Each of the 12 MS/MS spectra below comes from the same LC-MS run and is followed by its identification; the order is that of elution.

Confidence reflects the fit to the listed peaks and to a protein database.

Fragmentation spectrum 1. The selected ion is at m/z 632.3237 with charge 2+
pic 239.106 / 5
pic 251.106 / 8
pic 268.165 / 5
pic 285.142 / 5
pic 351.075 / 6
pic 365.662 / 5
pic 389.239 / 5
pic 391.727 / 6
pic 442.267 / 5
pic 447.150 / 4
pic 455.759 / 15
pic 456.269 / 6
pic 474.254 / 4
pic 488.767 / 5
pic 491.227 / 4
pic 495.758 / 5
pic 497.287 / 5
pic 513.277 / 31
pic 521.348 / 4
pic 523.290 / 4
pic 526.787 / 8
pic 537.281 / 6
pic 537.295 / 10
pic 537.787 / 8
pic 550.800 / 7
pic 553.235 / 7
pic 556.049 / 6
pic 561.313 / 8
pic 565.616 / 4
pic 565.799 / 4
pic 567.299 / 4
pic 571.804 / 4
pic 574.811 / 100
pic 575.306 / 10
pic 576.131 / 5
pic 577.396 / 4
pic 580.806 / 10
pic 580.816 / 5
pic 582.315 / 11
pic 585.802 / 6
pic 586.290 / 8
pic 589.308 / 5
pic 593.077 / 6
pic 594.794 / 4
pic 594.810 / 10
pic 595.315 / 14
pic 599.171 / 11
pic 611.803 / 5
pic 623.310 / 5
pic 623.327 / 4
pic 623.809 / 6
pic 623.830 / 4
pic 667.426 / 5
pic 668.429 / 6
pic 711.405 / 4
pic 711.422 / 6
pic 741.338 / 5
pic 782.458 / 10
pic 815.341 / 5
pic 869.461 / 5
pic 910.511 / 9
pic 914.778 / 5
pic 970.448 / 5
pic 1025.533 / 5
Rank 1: DPKRTIAQDYG
Reliability: 99%
Chemical formula: C54H86N16O19
Bond coverage: 7 of 10
Observed mass: 1262.633 Da
Annotation: {"239.106": "y2", "391.727": "b7²⁺", "455.759": "b8²⁺", "497.287": "b4", "513.277": "b9²⁺", "553.235": "y5", "565.799": "y10-H2O²⁺", "574.811": "y10²⁺", "585.802": "b10-H2O²⁺", "586.290": "b10-NH3²⁺", "594.810": "b10²⁺", "595.315": "b10²⁺ iso1", "623.310": "p-H2O²⁺", "623.809": "p-NH3²⁺", "667.426": "int(PKRTIA)", "711.422": "b6", "782.458": "b7", "910.511": "b8", "1025.533": "b9"}

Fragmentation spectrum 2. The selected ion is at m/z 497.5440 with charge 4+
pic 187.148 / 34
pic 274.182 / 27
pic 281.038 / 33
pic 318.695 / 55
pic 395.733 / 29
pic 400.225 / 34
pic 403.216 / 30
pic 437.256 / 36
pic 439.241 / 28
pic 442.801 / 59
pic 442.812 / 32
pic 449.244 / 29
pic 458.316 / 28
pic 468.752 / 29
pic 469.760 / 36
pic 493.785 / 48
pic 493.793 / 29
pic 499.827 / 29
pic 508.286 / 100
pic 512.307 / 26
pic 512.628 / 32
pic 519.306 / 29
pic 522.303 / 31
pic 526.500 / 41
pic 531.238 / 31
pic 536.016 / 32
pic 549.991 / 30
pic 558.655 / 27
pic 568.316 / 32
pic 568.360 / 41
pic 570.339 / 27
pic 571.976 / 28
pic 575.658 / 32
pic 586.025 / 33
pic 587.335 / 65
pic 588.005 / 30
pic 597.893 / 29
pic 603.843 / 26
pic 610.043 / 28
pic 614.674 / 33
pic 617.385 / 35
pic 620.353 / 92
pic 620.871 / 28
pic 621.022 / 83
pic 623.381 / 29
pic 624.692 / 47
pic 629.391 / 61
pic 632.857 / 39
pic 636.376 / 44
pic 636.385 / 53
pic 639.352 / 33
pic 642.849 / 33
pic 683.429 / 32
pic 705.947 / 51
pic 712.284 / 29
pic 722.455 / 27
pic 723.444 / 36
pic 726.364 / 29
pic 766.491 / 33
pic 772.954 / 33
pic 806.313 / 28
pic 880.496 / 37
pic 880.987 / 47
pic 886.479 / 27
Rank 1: KVNTLIRPDGEKKAYVR
Reliability: 90%
Chemical formula: C88H151N27O25
Bond coverage: 7 of 16
Observed mass: 1986.147 Da
Annotation: {"318.695": "y5²⁺", "437.256": "y3", "508.286": "y4", "519.306": "b9²⁺", "587.335": "y15³⁺", "620.353": "y16³⁺", "636.385": "y5", "772.954": "y13²⁺", "880.496": "y15²⁺"}

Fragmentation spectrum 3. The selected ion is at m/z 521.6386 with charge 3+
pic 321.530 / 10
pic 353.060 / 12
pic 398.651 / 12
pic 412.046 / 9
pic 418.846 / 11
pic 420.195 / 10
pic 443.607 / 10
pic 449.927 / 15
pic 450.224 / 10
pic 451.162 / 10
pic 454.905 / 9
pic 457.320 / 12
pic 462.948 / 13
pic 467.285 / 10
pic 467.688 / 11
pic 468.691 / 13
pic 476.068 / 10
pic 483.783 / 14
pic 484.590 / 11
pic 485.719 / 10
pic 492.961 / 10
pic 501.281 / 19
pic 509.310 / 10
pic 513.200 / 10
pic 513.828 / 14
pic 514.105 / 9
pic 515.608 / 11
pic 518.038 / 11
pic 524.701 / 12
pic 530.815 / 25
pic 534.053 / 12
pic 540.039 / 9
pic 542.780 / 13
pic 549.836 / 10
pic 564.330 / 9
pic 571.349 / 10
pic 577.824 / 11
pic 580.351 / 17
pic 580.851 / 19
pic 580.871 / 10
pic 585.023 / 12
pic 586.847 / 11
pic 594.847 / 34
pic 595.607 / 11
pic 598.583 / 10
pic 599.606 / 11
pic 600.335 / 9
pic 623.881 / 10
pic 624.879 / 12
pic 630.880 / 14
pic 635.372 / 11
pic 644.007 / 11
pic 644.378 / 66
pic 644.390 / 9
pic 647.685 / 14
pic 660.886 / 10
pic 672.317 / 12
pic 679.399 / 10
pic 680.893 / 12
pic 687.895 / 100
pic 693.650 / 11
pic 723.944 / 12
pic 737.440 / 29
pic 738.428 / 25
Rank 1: SVQVFGRKKTATAVA
Reliability: 85%
Other possibilities: another sequence or form, 15%
Chemical formula: C69H119N21O20
Bond coverage: 4 of 14
Observed mass: 1561.894 Da
Annotation: {"624.879": "y12²⁺", "687.895": "b13²⁺", "737.440": "b14²⁺", "738.428": "y14²⁺"}

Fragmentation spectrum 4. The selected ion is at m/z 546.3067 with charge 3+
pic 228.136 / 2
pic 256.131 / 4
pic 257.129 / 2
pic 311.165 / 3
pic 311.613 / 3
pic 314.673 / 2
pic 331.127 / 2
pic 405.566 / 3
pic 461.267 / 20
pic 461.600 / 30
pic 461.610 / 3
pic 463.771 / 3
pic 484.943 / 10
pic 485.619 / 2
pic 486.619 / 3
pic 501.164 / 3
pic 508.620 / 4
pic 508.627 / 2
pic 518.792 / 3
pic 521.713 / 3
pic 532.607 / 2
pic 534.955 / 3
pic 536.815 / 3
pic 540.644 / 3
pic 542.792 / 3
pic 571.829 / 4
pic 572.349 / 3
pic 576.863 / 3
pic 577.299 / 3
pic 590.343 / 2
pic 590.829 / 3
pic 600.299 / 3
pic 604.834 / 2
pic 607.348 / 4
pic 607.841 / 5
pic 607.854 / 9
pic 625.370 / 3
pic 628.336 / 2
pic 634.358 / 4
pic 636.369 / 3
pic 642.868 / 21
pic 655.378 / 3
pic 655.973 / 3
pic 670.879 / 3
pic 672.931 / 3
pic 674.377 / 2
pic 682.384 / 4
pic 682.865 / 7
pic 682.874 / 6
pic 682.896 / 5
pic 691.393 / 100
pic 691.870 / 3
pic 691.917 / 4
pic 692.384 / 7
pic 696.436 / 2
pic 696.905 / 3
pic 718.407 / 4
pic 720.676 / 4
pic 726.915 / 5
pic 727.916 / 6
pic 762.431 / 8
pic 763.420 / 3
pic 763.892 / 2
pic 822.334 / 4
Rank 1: [Acetyl]-AAAPAAAGAGASRGRRLA
Reliability: 90%
Chemical formula: C67H117N27O21
Bond coverage: 6 of 17
Observed mass: 1635.898 Da
Annotation: {"228.136": "a3", "256.131": "b3", "461.267": "y15³⁺", "461.600": "y15³⁺ iso1", "463.771": "y9-NH3²⁺", "484.943": "y16³⁺", "508.620": "y17³⁺", "571.829": "y12²⁺", "607.348": "y13²⁺", "634.358": "y14-NH3²⁺", "642.868": "y14²⁺", "682.384": "y15-H2O²⁺", "682.874": "y15-NH3²⁺", "691.393": "y15²⁺", "718.407": "y16-NH3²⁺", "726.915": "y16²⁺", "762.431": "y17²⁺"}

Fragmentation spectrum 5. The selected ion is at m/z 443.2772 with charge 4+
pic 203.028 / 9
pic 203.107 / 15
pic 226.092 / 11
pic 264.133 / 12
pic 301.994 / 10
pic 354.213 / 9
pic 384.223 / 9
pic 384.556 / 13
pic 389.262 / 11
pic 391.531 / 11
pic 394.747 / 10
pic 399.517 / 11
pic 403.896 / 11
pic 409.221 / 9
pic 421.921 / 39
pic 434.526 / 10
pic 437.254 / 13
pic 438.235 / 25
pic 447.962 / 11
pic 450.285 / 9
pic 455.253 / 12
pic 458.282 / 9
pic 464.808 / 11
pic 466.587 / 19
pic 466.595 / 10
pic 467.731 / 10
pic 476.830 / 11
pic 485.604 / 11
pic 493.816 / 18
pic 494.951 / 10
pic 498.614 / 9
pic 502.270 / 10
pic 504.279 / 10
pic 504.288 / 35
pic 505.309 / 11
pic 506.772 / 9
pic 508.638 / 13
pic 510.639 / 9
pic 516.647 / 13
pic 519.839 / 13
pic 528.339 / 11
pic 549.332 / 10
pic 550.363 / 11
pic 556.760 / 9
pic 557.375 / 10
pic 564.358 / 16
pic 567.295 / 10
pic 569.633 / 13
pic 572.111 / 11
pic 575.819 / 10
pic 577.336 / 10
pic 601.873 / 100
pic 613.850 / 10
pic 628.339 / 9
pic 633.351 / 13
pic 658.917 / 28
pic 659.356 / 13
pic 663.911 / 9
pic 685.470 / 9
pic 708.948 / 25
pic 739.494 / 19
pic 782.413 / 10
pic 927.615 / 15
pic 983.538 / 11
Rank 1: KQPTIFQNKKRVLLG
Reliability: 99%
Chemical formula: C81H140N24O20
Bond coverage: 8 of 14
Observed mass: 1769.080 Da
Annotation: {"354.213": "b3", "437.254": "b4-H2O", "438.235": "b4-NH3", "455.253": "b4", "505.309": "y13³⁺", "528.339": "y9²⁺", "557.375": "y5", "601.873": "y10²⁺", "685.470": "y6", "708.948": "y12²⁺", "927.615": "y8"}

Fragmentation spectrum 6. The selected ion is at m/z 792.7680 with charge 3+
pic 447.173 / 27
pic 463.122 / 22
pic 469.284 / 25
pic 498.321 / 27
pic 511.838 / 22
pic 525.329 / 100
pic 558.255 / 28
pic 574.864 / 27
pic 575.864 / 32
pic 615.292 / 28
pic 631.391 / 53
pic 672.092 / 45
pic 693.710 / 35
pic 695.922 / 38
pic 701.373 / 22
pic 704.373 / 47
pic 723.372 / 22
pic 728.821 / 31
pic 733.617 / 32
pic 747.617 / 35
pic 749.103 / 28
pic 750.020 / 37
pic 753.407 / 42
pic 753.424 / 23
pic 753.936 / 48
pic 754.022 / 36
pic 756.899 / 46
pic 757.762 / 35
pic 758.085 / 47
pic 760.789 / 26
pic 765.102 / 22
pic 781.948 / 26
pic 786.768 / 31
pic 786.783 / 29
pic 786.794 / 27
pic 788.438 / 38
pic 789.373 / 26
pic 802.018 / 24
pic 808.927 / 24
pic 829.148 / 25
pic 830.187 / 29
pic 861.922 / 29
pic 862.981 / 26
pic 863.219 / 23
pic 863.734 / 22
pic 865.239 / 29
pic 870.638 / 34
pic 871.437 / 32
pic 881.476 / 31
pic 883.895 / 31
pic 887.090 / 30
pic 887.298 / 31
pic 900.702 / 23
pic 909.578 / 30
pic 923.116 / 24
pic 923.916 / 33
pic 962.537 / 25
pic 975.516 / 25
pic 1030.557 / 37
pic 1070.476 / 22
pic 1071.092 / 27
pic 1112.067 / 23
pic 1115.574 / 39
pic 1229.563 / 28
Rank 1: LSVKAKTAHIVLEDGTKMKGYS
Reliability: 90%
Chemical formula: C105H178N28O32S
Bond coverage: 6 of 21
Observed mass: 2375.282 Da
Annotation: {"525.329": "b10²⁺", "558.255": "y10²⁺", "574.864": "b11²⁺", "631.391": "b12²⁺", "695.922": "b13²⁺", "753.424": "b14²⁺", "781.948": "b15²⁺", "786.768": "p-H2O³⁺", "871.437": "y8", "1030.557": "y19-NH3²⁺"}

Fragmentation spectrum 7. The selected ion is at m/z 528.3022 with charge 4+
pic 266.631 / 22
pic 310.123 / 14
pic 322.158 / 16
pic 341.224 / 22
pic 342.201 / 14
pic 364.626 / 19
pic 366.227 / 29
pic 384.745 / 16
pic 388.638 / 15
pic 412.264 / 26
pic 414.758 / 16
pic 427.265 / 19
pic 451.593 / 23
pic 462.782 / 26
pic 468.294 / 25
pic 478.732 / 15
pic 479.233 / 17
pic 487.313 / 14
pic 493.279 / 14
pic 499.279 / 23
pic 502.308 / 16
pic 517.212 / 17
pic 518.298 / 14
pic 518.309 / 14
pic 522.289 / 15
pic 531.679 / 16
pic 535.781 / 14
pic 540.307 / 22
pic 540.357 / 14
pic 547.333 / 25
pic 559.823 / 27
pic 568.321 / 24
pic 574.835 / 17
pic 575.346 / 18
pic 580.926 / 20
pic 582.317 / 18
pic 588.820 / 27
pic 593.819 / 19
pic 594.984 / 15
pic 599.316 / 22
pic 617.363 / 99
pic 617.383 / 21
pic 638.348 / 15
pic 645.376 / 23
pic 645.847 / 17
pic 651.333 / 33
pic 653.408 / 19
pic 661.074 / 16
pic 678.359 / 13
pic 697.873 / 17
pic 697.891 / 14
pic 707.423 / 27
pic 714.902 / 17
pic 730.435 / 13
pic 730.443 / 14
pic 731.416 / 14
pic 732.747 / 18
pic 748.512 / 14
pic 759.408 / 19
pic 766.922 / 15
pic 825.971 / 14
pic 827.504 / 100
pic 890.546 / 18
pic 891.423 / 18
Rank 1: AKKHLEINPDHPIVETLR
Reliability: 99%
Chemical formula: C94H156N28O27
Bond coverage: 9 of 17
Observed mass: 2109.180 Da
Annotation: {"342.201": "int(IVE)", "493.279": "int(HLEI)", "518.298": "y4", "540.307": "int(PIVET)", "588.820": "y10²⁺", "594.984": "y15³⁺", "617.363": "y5", "645.847": "y11²⁺", "707.423": "b6", "730.443": "y6", "766.922": "y13²⁺", "827.504": "y7"}

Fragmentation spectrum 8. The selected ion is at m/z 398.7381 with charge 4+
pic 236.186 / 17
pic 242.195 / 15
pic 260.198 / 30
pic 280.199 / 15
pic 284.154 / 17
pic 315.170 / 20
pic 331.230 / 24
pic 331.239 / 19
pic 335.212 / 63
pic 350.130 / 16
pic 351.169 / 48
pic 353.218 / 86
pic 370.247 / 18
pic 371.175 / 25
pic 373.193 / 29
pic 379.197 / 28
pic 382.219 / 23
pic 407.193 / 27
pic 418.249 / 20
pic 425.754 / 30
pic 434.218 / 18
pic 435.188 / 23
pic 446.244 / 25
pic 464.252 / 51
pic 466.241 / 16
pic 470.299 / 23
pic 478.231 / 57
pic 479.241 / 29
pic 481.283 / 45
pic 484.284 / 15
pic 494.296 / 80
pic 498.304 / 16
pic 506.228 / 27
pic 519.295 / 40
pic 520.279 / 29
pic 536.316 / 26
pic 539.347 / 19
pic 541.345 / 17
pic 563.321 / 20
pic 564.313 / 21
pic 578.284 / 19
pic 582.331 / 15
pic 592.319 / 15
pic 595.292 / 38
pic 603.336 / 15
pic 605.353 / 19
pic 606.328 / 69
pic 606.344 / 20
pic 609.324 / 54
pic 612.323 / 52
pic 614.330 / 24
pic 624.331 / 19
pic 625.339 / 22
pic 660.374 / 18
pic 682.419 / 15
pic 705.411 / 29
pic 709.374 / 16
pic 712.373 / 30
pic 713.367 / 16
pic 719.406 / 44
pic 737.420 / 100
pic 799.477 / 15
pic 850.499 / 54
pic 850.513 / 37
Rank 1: QKLQMILKDYAKL
Reliability: 99%
Chemical formula: C73H126N18O19S
Bond coverage: 9 of 12
Observed mass: 1590.923 Da
Annotation: {"260.198": "y2", "315.170": "b5²⁺", "331.230": "y3", "353.218": "b3-NH3", "370.247": "b3", "373.193": "int(LQM)", "407.193": "int(KDY)", "425.754": "y7²⁺", "470.299": "int(ILKD)", "478.231": "int(KDYA)", "481.283": "b4-NH3", "494.296": "y4", "498.304": "b4", "520.279": "int(LKDY)", "603.336": "y10-NH3²⁺", "609.324": "y5", "612.323": "b5-NH3", "719.406": "y6-H2O", "737.420": "y6", "850.499": "y7"}

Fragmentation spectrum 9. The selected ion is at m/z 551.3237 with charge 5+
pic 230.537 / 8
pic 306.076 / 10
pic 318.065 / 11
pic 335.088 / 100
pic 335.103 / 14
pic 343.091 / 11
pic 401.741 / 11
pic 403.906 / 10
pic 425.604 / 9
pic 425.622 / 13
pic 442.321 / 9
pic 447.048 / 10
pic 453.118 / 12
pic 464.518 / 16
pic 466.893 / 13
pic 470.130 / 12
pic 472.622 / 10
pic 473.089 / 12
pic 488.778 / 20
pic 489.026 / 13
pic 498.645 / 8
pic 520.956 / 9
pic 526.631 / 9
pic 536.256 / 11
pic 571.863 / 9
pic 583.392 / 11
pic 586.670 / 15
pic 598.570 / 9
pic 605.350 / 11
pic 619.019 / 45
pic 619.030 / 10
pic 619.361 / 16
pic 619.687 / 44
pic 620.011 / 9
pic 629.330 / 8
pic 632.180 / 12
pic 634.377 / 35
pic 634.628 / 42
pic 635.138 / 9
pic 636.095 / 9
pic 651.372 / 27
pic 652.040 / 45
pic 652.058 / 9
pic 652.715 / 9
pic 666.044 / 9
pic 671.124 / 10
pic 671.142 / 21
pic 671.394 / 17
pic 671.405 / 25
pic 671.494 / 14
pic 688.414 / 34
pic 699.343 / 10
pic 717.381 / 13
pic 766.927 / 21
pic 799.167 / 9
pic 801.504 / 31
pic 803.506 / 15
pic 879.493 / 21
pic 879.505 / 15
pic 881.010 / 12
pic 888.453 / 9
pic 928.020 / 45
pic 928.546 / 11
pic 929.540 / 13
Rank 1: AFVRLTLPPPKVVDRWNEKRALF
Reliability: 90%
Chemical formula: C130H206N36O30
Bond coverage: 6 of 22
Observed mass: 2751.582 Da
Annotation: {"586.670": "y14³⁺", "619.019": "y15³⁺", "651.372": "y16³⁺", "671.394": "b6-NH3", "688.414": "b6", "717.381": "y11²⁺", "766.927": "y12²⁺", "801.504": "b7", "879.493": "y14²⁺", "928.020": "y15²⁺", "929.540": "b16-H2O²⁺"}

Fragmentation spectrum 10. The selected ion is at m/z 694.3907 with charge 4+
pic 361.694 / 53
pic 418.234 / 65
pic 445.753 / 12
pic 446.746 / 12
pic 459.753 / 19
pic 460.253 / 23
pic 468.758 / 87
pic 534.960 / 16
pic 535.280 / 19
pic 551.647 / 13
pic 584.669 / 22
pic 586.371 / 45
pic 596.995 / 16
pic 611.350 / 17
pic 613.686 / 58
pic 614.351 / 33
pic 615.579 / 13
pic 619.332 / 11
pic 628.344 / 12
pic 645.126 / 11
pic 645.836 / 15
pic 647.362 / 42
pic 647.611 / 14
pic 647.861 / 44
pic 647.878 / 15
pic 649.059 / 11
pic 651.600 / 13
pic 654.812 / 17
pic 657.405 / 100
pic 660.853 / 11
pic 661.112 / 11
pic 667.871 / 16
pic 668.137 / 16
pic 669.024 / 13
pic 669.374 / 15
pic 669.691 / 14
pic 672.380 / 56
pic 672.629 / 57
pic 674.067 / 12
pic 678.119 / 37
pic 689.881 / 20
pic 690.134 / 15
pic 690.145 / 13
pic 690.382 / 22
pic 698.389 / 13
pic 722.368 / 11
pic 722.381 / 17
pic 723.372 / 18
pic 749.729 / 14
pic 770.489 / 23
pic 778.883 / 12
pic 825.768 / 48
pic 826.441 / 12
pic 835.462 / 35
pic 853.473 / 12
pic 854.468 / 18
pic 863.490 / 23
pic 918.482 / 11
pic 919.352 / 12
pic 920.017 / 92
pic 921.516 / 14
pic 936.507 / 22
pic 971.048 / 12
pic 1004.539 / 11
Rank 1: [Acetyl]-AHRFPALTPEQKKELSEIAQRIVA
Reliability: 90%
Chemical formula: C124H204N36O36
Bond coverage: 8 of 23
Observed mass: 2773.534 Da
Annotation: {"361.694": "b6²⁺", "418.234": "b7²⁺", "459.753": "b8-H2O²⁺", "468.758": "b8²⁺", "586.371": "y5", "596.995": "b15³⁺", "611.350": "int(PEQKK)", "613.686": "y16³⁺", "645.836": "b11²⁺", "647.362": "y17³⁺", "657.405": "y6", "669.024": "b17³⁺", "689.881": "p-H2O⁴⁺", "690.134": "p-NH3⁴⁺", "690.382": "p-NH3⁴⁺ iso1", "722.368": "b6", "770.489": "y7", "835.462": "b7", "918.482": "b8-H2O", "920.017": "y16²⁺", "936.507": "b8"}

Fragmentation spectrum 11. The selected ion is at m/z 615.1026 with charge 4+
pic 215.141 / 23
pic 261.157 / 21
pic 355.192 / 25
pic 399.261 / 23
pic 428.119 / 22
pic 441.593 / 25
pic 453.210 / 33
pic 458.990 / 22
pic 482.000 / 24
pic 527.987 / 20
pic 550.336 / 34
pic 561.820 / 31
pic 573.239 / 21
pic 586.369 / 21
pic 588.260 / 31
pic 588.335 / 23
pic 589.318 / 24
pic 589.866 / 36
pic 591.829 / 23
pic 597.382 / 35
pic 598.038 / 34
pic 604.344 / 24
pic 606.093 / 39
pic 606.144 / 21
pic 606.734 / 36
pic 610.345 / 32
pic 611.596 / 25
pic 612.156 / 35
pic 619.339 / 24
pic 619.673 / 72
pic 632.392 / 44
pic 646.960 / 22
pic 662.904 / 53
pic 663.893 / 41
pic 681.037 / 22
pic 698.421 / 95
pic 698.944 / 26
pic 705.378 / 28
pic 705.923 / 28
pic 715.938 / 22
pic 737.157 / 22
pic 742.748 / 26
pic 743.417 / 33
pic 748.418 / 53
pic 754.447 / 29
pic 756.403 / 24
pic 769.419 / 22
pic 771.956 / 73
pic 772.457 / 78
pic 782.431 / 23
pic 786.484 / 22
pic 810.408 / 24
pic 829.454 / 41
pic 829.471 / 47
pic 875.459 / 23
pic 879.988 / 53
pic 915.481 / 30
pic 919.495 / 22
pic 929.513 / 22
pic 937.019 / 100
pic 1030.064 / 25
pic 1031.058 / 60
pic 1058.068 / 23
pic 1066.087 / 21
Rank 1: LTLASVNTDFAFSLYKKLALKN
Reliability: 90%
Chemical formula: C115H185N27O32
Bond coverage: 9 of 21
Observed mass: 2456.381 Da
Annotation: {"215.141": "b2", "261.157": "y2", "399.261": "b4", "662.904": "y11²⁺", "698.421": "y12²⁺", "748.418": "y20³⁺", "771.956": "y13²⁺", "772.457": "y13²⁺ iso1", "782.431": "b8-H2O", "829.471": "y14²⁺", "879.988": "y15²⁺", "915.481": "b9", "937.019": "y16²⁺", "1030.064": "y18²⁺"}

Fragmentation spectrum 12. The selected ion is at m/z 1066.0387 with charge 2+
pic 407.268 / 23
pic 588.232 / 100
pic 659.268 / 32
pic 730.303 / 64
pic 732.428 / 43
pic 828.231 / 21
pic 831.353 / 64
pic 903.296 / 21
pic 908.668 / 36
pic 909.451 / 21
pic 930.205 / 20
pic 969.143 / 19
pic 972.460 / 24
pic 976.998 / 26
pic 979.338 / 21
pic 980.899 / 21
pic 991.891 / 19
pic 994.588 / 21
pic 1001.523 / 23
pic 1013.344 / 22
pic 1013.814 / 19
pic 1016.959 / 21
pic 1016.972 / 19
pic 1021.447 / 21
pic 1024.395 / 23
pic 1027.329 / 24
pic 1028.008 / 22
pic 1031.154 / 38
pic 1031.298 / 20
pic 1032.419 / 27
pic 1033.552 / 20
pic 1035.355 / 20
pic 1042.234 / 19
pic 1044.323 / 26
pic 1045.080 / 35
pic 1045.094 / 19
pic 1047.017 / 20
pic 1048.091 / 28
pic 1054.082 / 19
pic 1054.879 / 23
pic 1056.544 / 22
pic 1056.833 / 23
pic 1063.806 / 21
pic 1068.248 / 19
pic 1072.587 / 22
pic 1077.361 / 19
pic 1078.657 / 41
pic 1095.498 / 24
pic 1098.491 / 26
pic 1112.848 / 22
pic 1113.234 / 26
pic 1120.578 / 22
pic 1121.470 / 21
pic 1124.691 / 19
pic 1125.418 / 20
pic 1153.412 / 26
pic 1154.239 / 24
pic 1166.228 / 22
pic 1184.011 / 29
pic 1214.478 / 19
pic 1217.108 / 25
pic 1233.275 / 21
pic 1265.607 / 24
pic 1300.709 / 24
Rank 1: [Acetyl]-TEWEAATPAVAETPDIKLF
Reliability: 90%
Chemical formula: C98H147N21O32
Bond coverage: 7 of 18
Observed mass: 2130.063 Da
Annotation: {"407.268": "y3", "588.232": "b4", "659.268": "b5", "730.303": "b6", "732.428": "y6", "831.353": "b7", "1033.552": "y9", "1098.491": "b10", "1300.709": "y12"}

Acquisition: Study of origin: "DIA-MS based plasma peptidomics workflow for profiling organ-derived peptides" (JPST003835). Sample: Mus musculus. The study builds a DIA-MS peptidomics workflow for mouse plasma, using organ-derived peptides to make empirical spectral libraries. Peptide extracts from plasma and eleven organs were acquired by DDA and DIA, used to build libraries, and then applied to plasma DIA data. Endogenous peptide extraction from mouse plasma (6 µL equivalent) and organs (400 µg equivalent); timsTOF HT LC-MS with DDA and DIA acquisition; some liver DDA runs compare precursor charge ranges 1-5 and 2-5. Sample details: material: liver; extract: endogenous peptide extract. The samples were not digested with a protease. The instrument was timsTOF HT.